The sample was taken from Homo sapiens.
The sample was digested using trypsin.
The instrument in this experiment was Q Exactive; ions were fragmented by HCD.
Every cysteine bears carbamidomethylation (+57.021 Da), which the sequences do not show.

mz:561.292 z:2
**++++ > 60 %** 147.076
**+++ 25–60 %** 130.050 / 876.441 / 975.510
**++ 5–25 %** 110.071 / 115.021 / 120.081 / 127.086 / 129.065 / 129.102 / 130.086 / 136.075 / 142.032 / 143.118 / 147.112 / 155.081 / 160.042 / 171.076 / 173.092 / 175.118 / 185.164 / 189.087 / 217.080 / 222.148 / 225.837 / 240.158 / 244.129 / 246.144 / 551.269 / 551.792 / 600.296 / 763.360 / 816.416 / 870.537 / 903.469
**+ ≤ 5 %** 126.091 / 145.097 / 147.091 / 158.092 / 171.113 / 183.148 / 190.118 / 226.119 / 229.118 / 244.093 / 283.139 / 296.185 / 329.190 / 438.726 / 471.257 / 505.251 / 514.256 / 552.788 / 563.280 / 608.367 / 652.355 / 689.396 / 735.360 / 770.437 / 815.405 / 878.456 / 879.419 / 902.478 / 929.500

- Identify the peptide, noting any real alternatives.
  KDQVEYLVQ
ID confidence: 99%
Other candidates: none

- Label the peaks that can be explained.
    147.076 y1+
  246.144 y2+
  878.456 y7+
  244.129 b2+
  471.257 b4+
  600.296 b5+
  763.360 b6+
  876.441 b7+
  438.726 b7++
  975.510 b8+
  129.065 y1-H2O+
  130.050 y1-NH3+
  229.118 y2-NH3+
  226.119 b2-H2O+
  735.360 a6+
  244.093 int. DQ
  136.075 Imm-Y

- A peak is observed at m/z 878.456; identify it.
  Peak m/z 878.456 -> y7+: the last 7 residues (QVEYLVQ), charge 1+.